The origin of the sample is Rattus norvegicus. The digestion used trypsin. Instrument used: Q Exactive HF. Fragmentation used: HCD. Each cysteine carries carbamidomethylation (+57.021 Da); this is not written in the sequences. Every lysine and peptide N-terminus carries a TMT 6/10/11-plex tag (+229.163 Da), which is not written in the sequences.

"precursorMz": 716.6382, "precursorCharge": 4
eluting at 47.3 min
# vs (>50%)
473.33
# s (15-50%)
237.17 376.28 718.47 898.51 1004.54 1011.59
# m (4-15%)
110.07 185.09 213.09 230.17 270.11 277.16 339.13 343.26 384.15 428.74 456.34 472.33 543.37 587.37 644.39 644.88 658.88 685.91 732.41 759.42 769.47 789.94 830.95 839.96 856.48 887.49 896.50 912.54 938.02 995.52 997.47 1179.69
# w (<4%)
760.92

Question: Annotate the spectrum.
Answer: {"110.07": "H immonium", "185.09": "internal SP", "213.09": "internal DP", "230.17": "intact tag", "237.17": "y2^2", "270.11": "internal PDG", "343.26": "b1", "376.28": "y1", "384.15": "internal PDGN", "428.74": "y6^2", "456.34": "b2", "473.33": "y2", "543.37": "b3", "587.37": "y3", "644.39": "y4", "658.88": "b10^2", "732.41": "b11^2", "759.42": "y5", "760.92": "b12^2", "769.47": "b5", "830.95": "b14-18^2", "839.96": "b14^2", "856.48": "y6", "887.49": "b15-18^2", "896.50": "b15^2", "898.51": "b6", "938.02": "b16-18^2", "995.52": "b17-18^2", "1004.54": "b17^2", "1011.59": "b7", "1179.69": "b9"}

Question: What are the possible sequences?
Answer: LISPEELPAHFGGTLTDPDGNPK
Match confidence: near certain, 99%
Other contenders: none found

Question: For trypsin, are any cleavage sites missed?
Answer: Count: 0.

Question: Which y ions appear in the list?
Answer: y1, y2, y3, y4, y5 and y6.

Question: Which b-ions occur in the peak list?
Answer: b1, b2, b3, b5, b6, b7, b9, b10, b11, b12, b14, b15 and b17.

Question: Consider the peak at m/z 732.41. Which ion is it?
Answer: m/z 732.41 is due to b11^2, that is, the first 11 residues (LISPEELPAHF), charge 2+.